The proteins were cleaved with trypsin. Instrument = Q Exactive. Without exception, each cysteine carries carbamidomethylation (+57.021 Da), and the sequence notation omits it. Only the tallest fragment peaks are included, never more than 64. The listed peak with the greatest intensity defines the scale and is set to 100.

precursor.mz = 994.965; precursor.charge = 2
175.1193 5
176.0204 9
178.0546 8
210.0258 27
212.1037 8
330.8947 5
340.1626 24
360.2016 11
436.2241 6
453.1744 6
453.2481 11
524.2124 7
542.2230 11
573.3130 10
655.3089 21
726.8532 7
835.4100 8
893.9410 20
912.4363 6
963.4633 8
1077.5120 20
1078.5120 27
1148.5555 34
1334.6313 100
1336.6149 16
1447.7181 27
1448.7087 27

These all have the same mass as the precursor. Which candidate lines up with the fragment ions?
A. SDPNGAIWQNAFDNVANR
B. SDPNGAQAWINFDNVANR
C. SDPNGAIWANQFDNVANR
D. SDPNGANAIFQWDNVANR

Chosen: C (SDPNGAIWANQFDNVANR). Tally of matched b and y ions: 10 for A, 7 for B, 12 for C and 6 for D.

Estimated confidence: 0.99
Fragment annotation:
y1 +R 175.1193
y3 +AN 360.2016
y5 +NV 573.3130
y7 +FD 835.4100
y8 +Q 963.4633
y9 +N 1077.5120
y10 +A 1148.5555
y11 +W 1334.6313
y12 +I 1447.7181
y16++ 893.9410
b6 542.2230
b7 +I 655.3089
b5-H2O 453.1744
b6-H2O 524.2124
int(PN) 212.1037
int(PNGA) 340.1626
int(PNGAI) 453.2481